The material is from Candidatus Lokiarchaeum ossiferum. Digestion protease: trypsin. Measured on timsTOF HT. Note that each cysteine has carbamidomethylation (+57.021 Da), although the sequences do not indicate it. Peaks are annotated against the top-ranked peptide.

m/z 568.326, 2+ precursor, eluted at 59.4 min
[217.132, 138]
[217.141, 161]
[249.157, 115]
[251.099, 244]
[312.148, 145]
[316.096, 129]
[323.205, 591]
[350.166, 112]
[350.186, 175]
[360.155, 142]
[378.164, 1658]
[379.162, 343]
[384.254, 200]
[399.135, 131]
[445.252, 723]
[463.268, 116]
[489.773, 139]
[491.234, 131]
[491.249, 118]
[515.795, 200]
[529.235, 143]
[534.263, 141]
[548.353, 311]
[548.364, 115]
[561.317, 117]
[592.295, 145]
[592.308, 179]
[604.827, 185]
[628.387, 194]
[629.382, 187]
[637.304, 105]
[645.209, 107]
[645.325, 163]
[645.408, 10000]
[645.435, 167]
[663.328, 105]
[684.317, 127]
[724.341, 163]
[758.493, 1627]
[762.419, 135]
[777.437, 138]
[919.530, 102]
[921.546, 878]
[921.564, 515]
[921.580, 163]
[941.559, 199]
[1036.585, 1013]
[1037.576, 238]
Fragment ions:
548.35: y4
645.41: y5
323.21: y5^2+
758.49: y6
921.56: y7
1036.59: y8
378.16: b3
491.25: b4
384.25: y3-17
628.39: y5-17
360.16: b3-18
350.17: a3
Likeliest peptide: VDYIPFLIR
Confidence: high
Lower-ranked matches: none close
Modifications: none | Formula: C56H86N12O13 | Monoisotopic mass: 1134.6437 Da | Intensity explained: 71% | Backbone bonds with an ion: 5 of 8 | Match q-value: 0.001 | Protein's organism: Candidatus Lokiarchaeum | Neutral mass: 1134.637 Da